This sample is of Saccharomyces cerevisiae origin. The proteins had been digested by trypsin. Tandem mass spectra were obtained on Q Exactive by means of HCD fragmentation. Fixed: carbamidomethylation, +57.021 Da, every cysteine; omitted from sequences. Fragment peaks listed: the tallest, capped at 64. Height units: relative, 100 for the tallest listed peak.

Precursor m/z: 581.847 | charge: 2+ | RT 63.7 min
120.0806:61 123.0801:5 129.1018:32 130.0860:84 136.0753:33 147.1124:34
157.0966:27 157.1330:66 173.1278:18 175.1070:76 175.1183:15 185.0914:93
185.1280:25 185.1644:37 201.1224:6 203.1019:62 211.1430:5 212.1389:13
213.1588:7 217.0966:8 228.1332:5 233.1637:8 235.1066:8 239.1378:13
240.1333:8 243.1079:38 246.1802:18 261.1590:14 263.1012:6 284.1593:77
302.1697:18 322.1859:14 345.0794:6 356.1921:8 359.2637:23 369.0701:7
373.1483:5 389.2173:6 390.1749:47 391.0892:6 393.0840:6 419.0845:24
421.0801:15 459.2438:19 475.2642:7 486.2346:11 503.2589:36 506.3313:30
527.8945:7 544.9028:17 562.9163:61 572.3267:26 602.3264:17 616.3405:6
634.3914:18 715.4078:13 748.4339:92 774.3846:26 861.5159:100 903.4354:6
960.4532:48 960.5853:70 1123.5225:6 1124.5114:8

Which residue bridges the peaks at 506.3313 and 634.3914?
A difference of 128.0601 is observed; it matches glutamine (Q), residue mass 128.0586.

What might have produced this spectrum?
{"TTVINQFLVK": "confident, 99%"}

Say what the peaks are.
861.52,y7
185.09,b2-18
748.43,y6
130.09,y1-17
284.16,b3-18
175.11,a2
960.59,y8
203.10,b2
120.08,imm F
390.17,int. NQF
243.11,int. NQ
185.16,int. VI-28
503.26,int. INQF
147.11,y1
129.10,y1-18
506.33,y4
359.26,y3
634.39,y5
246.18,y2
302.17,b3
173.13,int. TV-28
261.16,int. FL
233.16,int. FL-28
356.19,int. INQ
213.16,int. VI
201.12,int. TV
389.22,int. QFL
228.13,int. IN
Likely interfering peptide: AIFDGNYGESDIHFR/3 at m/z 580.94, with y1 175.12, b2 185.13, y2 322.19, y3 459.24, y4 572.33, y6 774.38, y8 960.45